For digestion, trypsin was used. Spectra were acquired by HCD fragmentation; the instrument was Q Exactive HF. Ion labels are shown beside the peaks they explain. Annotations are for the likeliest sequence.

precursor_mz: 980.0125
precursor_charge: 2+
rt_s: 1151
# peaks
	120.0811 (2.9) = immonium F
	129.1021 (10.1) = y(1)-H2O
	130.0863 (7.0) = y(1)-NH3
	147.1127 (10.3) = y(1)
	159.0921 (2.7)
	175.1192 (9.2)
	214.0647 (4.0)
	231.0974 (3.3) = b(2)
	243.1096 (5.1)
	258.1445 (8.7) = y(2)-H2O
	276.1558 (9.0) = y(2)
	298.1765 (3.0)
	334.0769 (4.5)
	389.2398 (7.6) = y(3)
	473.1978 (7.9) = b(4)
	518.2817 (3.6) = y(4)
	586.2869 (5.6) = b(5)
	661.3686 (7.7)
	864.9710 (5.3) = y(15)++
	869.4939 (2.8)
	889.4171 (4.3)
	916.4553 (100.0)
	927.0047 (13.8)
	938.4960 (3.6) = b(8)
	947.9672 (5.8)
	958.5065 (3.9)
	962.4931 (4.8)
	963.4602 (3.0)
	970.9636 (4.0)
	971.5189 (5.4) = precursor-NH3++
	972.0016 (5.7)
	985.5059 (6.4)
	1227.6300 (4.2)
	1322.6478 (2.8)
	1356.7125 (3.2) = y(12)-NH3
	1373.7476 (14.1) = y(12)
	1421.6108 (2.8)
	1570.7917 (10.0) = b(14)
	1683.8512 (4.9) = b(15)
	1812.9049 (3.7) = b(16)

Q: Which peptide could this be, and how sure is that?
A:
1. TENQLPVRPSTFAELEK - near certain